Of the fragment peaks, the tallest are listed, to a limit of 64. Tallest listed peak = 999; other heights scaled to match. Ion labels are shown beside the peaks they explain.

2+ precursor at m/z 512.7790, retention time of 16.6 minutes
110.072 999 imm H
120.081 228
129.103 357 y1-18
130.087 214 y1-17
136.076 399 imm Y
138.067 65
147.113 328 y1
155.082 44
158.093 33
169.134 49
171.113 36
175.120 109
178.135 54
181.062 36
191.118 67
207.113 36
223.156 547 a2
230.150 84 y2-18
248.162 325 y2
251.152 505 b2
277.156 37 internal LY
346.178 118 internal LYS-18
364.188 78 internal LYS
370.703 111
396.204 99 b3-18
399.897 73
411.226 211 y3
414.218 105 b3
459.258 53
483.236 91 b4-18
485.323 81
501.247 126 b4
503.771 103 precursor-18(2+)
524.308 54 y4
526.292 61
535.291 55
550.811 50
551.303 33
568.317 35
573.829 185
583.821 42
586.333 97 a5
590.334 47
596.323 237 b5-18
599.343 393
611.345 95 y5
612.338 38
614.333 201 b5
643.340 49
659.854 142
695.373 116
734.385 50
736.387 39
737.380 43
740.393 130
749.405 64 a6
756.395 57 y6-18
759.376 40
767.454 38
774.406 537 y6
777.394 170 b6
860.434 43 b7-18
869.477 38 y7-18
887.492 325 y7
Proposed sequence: HLYSIYTK
Assignment confidence: confident
PTMs: none; Molecular formula: C49H73N11O13; Precursor error: +4.4 ppm; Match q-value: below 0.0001; Measured neutral mass: 1023.543 Da; Order not fixed by the main ion series: none

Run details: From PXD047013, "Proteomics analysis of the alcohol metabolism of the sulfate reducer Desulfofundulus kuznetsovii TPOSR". Organism(s): Desulfofundulus sp. TPOSR. Conditions of this sample: strain: TPOSR (DSM 110707); genome: GCF_011393055.1; material: cells; treatment: lactate (20 mM) as electron donor; time: mid-exponential phase. The proteins underwent trypsin digestion. Instrument used: Orbitrap Exploris 480. Fragmentation used: HCD.